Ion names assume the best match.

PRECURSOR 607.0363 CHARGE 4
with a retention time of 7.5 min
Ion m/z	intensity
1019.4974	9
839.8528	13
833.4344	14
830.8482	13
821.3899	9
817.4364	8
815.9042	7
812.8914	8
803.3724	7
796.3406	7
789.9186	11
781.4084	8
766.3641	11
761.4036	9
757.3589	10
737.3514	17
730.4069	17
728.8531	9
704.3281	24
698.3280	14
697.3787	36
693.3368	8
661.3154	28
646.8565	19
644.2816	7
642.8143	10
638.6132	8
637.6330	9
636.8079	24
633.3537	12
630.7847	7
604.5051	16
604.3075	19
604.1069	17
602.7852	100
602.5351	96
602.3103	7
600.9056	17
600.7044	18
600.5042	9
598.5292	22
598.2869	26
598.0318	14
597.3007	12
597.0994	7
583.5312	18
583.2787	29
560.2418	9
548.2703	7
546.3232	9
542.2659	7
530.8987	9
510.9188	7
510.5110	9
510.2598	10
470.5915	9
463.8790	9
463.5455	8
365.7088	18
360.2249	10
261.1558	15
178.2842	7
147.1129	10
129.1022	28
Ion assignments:
147.1129: y1
261.1558: y2
360.2249: y3
546.3232: y5
633.3537: y6
730.4069: y7
365.7088: y7^2
817.4364: y8
1019.4974: y10
510.2598: y10^2
642.8143: y12^2
637.6330: y18^3
661.3154: y19^3
704.3281: y20^3
737.3514: y21^3
766.3641: y22^3
129.1022: y1-H2O
630.7847: b12-H2O^2
796.3406: b15-NH3^2
839.8528: b16-NH3^2
602.5351: p-H2O^4
602.7852: p-NH3^4
Top candidate: QSVEASGHHAHHQSDSPSSVVNK
Reliability: 99%
Modifications: none
Formula: C99H153N35O37
Mass error: -0.2 ppm
Intensity explained: 47%
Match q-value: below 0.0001
Source protein: DDB1 and CUL4 associated factor 6 (Dcaf6, A0A0A6YVW2)
Protein positions: 22-44
Measured neutral mass: 2424.116 Da

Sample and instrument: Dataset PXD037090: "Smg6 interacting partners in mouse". This sample is of Mus musculus origin. The protein sample was treated with trypsin for digestion. Acquisition: HCD on LTQ Orbitrap Elite.